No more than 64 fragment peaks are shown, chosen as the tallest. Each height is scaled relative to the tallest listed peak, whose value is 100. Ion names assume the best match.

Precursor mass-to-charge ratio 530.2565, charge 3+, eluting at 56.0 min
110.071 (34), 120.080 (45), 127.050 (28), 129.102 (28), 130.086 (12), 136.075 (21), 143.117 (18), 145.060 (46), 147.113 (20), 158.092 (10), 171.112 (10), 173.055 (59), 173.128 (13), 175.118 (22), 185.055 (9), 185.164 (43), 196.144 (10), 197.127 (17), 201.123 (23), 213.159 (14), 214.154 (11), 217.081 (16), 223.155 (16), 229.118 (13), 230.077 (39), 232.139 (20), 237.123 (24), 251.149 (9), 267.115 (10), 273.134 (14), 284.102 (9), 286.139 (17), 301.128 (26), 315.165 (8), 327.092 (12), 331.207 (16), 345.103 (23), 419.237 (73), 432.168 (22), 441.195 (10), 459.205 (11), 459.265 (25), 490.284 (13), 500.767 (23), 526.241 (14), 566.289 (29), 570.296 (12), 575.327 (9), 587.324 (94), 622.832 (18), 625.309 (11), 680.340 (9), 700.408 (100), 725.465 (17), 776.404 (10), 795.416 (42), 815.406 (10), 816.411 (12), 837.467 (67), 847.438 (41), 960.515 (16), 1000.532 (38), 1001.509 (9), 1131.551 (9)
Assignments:
175.118	y1
232.139	y2
331.207	y3
459.265	y4
587.324	y5
700.408	y6
837.467	y7
419.237	y7^2+
1000.532	y8
500.767	y8^2+
566.289	y9^2+
622.832	y10^2+
680.340	y11^2+
173.055	b2
230.077	b3
345.103	b4
158.092	y1-NH3
570.296	y5-NH3
327.092	b4-H2O
145.060	a2
201.123	DL-CO internal
223.155	HI-CO internal
229.118	DL internal
251.149	HI internal
273.134	YH-CO internal
286.139	GDL internal
301.128	YH internal
432.168	MYH internal
110.071	H immonium
136.075	Y immonium
Ranked matches:
* N[Deamidated]GGDLMYHIQQVGR (prob. 0.99)
Modifications: deamidation on N1; Chemical formula: C67H105N21O22S; Calculated mass: 1587.7464 Da; Precursor mass error: +0.8 ppm; Explained intensity: 62%; Backbone bonds with an ion: 12 of 13; From protein: Protein kinase C beta type (PRKCB, P05771); Protein positions: 424-437; Measured neutral mass: 1587.748 Da; Residues the ladder does not order: N1-G2

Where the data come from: organism=Homo sapiens. Sample details: clinical group: histologically normal; time: adult; material: B cells; extract: basic reversed-phase peptide fractionation; method: basic reversed-phase fractionation, LTQ Orbitrap Elite; fraction: 15. Peptide fragmentation: HCD.